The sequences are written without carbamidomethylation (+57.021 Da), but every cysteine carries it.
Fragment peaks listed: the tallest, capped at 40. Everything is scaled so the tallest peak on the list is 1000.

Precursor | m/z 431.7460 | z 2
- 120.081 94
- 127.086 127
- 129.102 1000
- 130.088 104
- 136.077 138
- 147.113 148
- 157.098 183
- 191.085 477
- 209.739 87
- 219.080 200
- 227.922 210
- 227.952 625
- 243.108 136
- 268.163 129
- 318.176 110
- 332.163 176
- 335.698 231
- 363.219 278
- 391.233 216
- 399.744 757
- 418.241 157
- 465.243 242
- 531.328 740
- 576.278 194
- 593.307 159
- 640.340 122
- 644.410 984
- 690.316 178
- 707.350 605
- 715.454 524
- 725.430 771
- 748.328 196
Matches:
- M(+15.99)ALIRDK	high, 99%
Modifications: oxidation on M1; Monoisotopic mass: 861.4742 Da; Precursor mass error: +3.7 ppm; Matched intensity: 51%; Backbone bonds with an ion: 5 of 6; From protein: Glutathione S-transferase (LOC101714852, G5BC72); Precursor neutral mass: 861.477 Da; Residues whose order the peaks leave open: R5-D6
Annotation: 129.102 y1-H2O | 130.088 y1-NH3 | 147.113 y1 | 191.085 a2 | 219.080 b2 | 332.163 b3 | 399.744 precursor-CH4SO++ | 418.241 y3 | 531.328 y4 | 644.410 y5 | 715.454 y6

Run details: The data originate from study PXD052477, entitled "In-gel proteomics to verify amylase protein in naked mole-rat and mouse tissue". Organisms in this study: Mus musculus and Heterocephalus glaber. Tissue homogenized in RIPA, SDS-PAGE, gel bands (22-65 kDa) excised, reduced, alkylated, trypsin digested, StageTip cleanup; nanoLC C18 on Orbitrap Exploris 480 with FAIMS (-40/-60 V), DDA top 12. The sample: extract: in-gel tryptic digest. The proteins underwent trypsin digestion. Acquisition: HCD on Orbitrap Exploris 480.